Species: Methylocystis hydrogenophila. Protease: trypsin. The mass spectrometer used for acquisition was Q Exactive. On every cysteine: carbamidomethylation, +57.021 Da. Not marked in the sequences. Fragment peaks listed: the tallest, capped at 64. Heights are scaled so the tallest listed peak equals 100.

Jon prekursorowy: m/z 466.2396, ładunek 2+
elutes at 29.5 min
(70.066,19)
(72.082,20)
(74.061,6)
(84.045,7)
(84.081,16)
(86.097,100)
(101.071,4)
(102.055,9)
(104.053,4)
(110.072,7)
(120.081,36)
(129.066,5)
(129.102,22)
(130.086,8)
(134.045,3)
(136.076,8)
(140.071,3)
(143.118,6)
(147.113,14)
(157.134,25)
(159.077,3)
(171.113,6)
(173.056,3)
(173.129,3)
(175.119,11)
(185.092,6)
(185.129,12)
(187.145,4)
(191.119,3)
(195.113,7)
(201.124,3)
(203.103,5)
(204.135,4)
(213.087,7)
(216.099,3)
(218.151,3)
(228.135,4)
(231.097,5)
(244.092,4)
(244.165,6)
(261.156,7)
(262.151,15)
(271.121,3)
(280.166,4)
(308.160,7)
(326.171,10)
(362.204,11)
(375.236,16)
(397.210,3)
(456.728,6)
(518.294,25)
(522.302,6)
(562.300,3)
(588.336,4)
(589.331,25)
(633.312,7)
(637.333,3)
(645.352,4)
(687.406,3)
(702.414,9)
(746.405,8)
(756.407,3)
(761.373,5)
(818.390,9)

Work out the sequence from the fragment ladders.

For precursor m/z 466.2396 and charge 2+: neutral mass 930.465 Da.

y ions read from the C-terminal end; the starting point is water plus a proton (19.018):
y1 175.119: +156.101 = R
y2 262.151: +87.032 = S
y? 633.312: +371.161 = a gap (residues unknown)
y? 761.373: +128.061 = possibly Q, or A + G
y? 818.390: +57.017 = G
MH+ minus the last y ion: 113.08 = L/I

b ladder as read from the N-terminus, with a proton (1.007) as the base:
b2 171.113: +170.106 = possibly A + V, or G + L/I
b3 228.135: +57.022 = G

Across the two ladders, b 228.135 to the complement of y 633.312: 71.03 = A

These singly charged ions give only part of the sequence: LGGA[371.161 Da]SR. Read L as L or I.

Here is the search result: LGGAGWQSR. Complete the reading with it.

GWQ weighs 371.159, for the gap of 371.161.
Whole peptide: calculated 930.467 Da, measured 930.465.

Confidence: 0.99
Peak annotations: 84.05 [Q-NH3 immonium], 86.10 [L/I immonium], 101.07 [Q immonium], 143.12 [a2], 171.11 [b2], 175.12 [y1], 228.14 [b3], 262.15 [y2], 633.31 [y5], 761.37 [y7], 818.39 [y8]
Probably mixed in: ETLAGVTGGK (2+), giving 147.11 [y1], 204.14 [y2], 231.10 [b2], 261.16 [y3], 362.20 [y4], 518.29 [y6], 589.33 [y7], 702.41 [y8]